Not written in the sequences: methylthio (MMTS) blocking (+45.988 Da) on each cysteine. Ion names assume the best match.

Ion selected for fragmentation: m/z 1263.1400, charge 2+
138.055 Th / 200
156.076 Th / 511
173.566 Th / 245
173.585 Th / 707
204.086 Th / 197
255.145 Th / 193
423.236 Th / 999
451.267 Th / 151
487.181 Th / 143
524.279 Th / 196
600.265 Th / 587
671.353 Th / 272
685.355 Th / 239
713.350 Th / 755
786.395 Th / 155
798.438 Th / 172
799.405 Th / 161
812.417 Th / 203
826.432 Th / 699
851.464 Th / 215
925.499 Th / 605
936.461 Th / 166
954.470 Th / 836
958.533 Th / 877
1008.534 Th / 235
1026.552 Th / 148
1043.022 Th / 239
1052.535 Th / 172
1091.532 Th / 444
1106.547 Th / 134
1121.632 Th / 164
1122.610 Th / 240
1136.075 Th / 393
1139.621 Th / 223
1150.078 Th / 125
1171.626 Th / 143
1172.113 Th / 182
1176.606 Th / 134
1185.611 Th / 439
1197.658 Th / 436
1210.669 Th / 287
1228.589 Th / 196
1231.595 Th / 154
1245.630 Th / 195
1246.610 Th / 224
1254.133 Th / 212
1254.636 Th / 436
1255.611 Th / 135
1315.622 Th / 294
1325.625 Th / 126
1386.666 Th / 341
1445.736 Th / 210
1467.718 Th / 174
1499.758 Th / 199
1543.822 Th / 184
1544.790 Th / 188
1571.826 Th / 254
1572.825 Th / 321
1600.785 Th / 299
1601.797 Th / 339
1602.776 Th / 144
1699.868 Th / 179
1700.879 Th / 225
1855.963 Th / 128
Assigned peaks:
m/z 156.08: y1 +H
m/z 255.15: y2 +V
m/z 423.24: y4 +PA
m/z 524.28: y5 +T
m/z 671.35: y6 +F
m/z 954.47: y9 +PAD
m/z 1091.53: y10 +H
m/z 1228.59: y11 +H
m/z 1315.62: y12 +S
m/z 1386.67: y13 +A
m/z 1499.76: y14 +L
m/z 1600.79: y15 +T
m/z 1699.87: y16 +V
m/z 1106.55: y20²⁺
m/z 451.27: b4
m/z 600.27: b5 +C
m/z 713.35: b6 +L
m/z 826.43: b7 +L
m/z 925.50: b8 +V
m/z 1026.55: b9 +T
m/z 1139.62: b10 +L
m/z 1210.67: b11 +A
m/z 1571.83: b14 +SHH
m/z 1136.08: b21²⁺
m/z 1185.61: b22²⁺ +V
m/z 936.46: y9-H2O
m/z 1008.53: b9-H2O
m/z 1121.63: b10-H2O
m/z 1043.02: b19-H2O²⁺
m/z 1176.61: b22-H2O²⁺
m/z 685.36: a6
m/z 798.44: a7
m/z 1543.82: a14
m/z 1254.13: precursor-H2O²⁺
m/z 1254.64: precursor-NH3²⁺
m/z 487.18: internal LSHC
m/z 1572.83: b14+i
m/z 1601.80: y15+i
m/z 1700.88: y16+i
Candidates:
1) LLSHCLLVTLASHHPADFTPAVH (prob. 99%)
PTMs: only the fixed ones | Chemical formula: C114H177N31O30S2 | Precursor mass error: -2.6 ppm | Backbone bonds with an ion: 17 of 22 | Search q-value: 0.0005 | Neutral mass: 2524.265 Da | Residues the ladder does not order: L1-S3, P15-D17, P20-A21

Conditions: The biological source of the sample is Mus musculus. Lacrimal glands lysed in 8 M urea buffer, sonicated; 200 µg protein digested with trypsin/Lys-C on S-Trap; nanoLC (C18, 120 min gradient) on Orbitrap Fusion, DDA top-20 HCD, label-free quantitation. Experimental condition: material: lacrimal gland; strain: BALB/c; health: healthy control; time: 38 weeks of age; extract: urea lysate, S-Trap tryptic digest. The proteins were cleaved with trypsin. The fragmentation method was HCD, and the measurements were made on Orbitrap Fusion ETD.